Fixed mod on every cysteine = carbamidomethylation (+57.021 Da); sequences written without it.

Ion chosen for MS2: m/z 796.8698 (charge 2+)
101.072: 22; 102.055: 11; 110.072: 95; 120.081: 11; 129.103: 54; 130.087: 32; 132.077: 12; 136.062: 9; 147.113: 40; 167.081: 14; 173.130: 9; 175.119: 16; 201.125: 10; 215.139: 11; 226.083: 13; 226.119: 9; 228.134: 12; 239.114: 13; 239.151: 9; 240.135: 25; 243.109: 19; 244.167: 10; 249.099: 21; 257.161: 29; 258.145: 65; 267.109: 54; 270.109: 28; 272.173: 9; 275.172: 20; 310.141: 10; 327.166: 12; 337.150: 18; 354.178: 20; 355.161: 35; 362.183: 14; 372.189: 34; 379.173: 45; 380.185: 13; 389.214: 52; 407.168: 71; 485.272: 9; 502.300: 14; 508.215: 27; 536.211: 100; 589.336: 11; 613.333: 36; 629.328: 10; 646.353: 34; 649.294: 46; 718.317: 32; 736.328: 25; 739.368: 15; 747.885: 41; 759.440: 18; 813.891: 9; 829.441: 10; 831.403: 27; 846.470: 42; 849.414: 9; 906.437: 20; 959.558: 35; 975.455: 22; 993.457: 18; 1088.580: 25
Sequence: S(ph)AEHELSLGSLNQK 0.99
Modified residues: phosphorylation on S1
Elemental formula: C63H106N19O27P
Calculated monoisotopic mass: 1591.7243 Da
Matched intensity: 71%
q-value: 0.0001
Species: Neurospora crassa
Observed mass: 1591.725 Da
Fragment matches: Imm-Q (101.072) | Imm-E (102.055) | Imm-H (110.072) | y1-H2O (129.103) | y1-NH3 (130.087) | y1 (147.113) | internal LS-CO (173.130) | internal LS (201.125) | internal LN (228.134) | internal EH-CO (239.114) | internal NQ (243.109) | internal EH-H2O (249.099) | y2-H2O (257.161) | y2-NH3 (258.145) | internal EH (267.109) | b3-H3PO4 (270.109) | y2 (275.172) | y3-NH3 (372.189) | y3 (389.214) | b4-H3PO4 (407.168) | y4-NH3 (485.272) | y4 (502.300) | b5-H3PO4 (536.211) | y5 (589.336) | y11++ (613.333) | y6-NH3 (629.328) | y6 (646.353) | b6-H3PO4 (649.294) | b7-H3PO4 (736.328) | precursor-H3PO4++ (747.885) | y7 (759.440) | y8-NH3 (829.441) | y8 (846.470) | b8-H3PO4 (849.414) | b9-H3PO4 (906.437) | y9 (959.558) | b10-H3PO4 (993.457)

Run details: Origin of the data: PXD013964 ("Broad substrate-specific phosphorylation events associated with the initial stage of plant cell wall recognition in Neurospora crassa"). The sample was prepared from Neurospora crassa. The sample: strain: FGSC 2489; genotype: wild type; medium: Vogel's salts, pre-grown on 2% sucrose; treatment: glucomannodextrins; dose: 2 mM; time: 2 minute; extract: IMAC phosphopeptide enrichment. Enzyme: trypsin. Spectra from Q Exactive.